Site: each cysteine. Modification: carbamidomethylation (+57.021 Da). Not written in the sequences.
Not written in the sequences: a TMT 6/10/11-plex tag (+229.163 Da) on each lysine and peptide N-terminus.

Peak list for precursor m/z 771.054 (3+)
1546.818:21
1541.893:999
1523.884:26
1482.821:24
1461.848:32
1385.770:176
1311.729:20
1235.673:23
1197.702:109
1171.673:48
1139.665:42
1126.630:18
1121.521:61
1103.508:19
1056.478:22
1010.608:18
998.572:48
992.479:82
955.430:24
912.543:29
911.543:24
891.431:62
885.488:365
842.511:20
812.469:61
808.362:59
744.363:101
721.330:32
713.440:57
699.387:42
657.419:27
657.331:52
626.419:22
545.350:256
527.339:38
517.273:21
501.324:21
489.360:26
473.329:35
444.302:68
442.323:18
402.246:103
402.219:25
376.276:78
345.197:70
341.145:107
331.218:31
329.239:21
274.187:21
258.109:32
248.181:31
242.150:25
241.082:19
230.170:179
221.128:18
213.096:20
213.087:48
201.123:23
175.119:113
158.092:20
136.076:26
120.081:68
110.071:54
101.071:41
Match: TLTPAGDLQETFSGM(+15.99)DQVR
Probability correct: 99%
Mods: oxidation on M15; Elemental formula: C95[13C]4H160N25[15N]O35S; Calculated mass: 2310.1365 Da; Share of listed intensity explained: 46%; Bond coverage: 15 of 18; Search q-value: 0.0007; Protein: Presequence protease, mitochondrial (PITRM1, Q5JRX3); Location: 729-747; Species: Homo sapiens; Neutral mass: 2310.140 Da
Interpreted peaks:
885.488: b7
545.350: b3
230.170: whole tag
175.119: y1
341.145: internal PAGD
402.246: y3
744.363: y7-CH4SO
992.479: y9-CH4SO
120.081: F immonium
444.302: b2
891.431: y8-CH4SO
1121.521: y10-CH4SO
808.362: y7
713.440: b5
657.331: y6-CH4SO
998.572: b8
101.071: Q immonium
527.339: b3-H2O
721.330: y6
331.218: b1
955.430: y8
1056.478: y9
517.273: y4
274.187: y2
158.092: y1-NH3
1126.630: b9

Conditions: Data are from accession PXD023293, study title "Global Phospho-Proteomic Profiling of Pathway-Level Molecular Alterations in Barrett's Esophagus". The specimen is from Homo sapiens. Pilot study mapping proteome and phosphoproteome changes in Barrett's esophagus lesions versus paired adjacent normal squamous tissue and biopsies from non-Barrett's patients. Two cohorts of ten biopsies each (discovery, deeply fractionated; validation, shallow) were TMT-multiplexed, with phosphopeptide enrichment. The sample: material: esophageal biopsy; multiplexed: Barrett's esophagus, paired adjacent normal and non-Barrett's control biopsies. Cleaved with trypsin. Spectra were acquired on Q Exactive HF-X. Peaks come from MaxQuant's processed lists, in which most multiply charged fragments are given as 1+.